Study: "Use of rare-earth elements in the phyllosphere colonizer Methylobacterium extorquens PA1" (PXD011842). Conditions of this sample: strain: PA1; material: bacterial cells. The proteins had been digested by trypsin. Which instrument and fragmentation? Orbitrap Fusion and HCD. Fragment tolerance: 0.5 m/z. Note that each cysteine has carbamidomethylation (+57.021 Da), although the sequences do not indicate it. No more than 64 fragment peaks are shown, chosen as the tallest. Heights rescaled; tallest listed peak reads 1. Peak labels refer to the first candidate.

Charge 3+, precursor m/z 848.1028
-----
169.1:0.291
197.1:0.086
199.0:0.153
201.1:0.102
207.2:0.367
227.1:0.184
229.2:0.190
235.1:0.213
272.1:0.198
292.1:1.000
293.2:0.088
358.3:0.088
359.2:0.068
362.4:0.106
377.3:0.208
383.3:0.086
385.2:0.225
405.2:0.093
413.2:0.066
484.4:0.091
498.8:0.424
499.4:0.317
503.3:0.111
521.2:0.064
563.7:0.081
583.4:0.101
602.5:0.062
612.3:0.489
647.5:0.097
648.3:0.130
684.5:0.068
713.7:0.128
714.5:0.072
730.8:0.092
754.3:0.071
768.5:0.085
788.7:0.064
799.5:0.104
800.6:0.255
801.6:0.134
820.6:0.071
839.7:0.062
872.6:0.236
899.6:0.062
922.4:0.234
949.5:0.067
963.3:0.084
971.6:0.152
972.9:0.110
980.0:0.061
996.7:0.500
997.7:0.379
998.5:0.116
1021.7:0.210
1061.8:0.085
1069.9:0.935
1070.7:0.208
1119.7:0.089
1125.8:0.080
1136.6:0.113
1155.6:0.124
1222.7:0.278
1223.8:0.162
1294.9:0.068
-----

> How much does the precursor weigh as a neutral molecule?
Computed: 2541.287 Da. Method: (m/z − 1.00728) × 3.

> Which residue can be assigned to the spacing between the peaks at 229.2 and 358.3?
Gap 129.1: glutamate (E), residue mass 129.0.

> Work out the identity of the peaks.
a2: 201.1
b2: 229.2
y2: 272.1
b3: 358.3
y3: 385.2
y4: 484.4
y9^2: 498.8
b4-18: 503.3
b4: 521.2
y10^2: 563.7
b5-18: 602.5
y5 or y11^2: 612.3
y12^2: 647.5
y6: 713.7
y6 M+1: 714.5
y7: 800.6
y7 M+1: 801.6
b7: 820.6
y8: 899.6
y9: 996.7
y9 M+1: 997.7
y10: 1125.8
b10: 1136.6
y11: 1222.7
y11 M+1: 1223.8

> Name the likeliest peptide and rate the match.
VEEYVAEQMGLAPEPVSTQVIPR, firm, 99%